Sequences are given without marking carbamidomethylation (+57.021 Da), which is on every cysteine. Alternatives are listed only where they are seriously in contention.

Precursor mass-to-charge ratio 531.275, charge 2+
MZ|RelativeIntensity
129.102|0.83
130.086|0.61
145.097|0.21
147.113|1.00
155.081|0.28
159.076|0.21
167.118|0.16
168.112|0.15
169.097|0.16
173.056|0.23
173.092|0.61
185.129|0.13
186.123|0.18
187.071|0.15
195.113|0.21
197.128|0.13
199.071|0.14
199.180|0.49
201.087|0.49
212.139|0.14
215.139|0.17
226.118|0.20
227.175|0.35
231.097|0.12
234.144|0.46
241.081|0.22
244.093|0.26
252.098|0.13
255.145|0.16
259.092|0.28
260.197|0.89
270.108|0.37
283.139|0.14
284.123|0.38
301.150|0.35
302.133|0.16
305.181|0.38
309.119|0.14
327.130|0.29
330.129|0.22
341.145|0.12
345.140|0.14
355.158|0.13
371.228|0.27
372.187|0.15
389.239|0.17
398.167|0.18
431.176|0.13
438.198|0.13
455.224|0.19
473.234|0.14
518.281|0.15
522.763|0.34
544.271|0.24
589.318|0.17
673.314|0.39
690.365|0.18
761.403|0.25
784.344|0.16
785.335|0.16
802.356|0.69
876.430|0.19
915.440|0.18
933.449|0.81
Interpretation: KGDATAEEIK (confident, 99%)
Explained intensity: 75%
Source protein: 60S ribosomal protein L13 (MGAL_10B004683, A0A8B6C827)
Organism: Mytilus galloprovincialis
Neutral mass: 1060.535 Da
Fragment assignments: {"y1": 147.113, "y2": 260.197, "y1-H2O": 129.102, "y9": 933.449, "b8": 802.356, "int. AT": 173.092, "y1-NH3": 130.086, "int. AE": 201.087, "b7": 673.314, "b3-NH3": 284.123, "b3": 301.150, "precursor-NH3^2": 522.763, "int. AT-H2O": 155.081, "int. EE": 259.092, "y3-H2O": 371.228, "int. GDA": 244.093, "y7": 761.403, "b6": 544.271, "int. GD": 173.056, "int. AEE": 330.129, "int. EE-H2O": 241.081, "int. AT-CO": 145.097, "int. DA-CO": 159.076, "y8": 876.430, "b5-H2O": 455.224, "y6": 690.365, "b9": 915.440, "b2": 186.123, "y3": 389.239, "y5": 589.318, "b8-H2O": 784.344, "b2-NH3": 169.097, "int. TAE": 302.133, "b8-NH3": 785.335, "b4": 372.187, "b2-H2O": 168.112, "int. DA": 187.071, "y4": 518.281, "int. GDAT": 345.140, "b3-H2O": 283.139, "b5": 473.234, "b4-NH3": 355.158, "int. TAEE": 431.176, "int. EE-CO": 231.097}

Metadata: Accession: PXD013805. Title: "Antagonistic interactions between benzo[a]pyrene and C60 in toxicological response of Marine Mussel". Organism of origin: Mytilus galloprovincialis. Experimental condition: material: digestive gland. Digestion: trypsin. Recorded on LTQ Orbitrap Velos.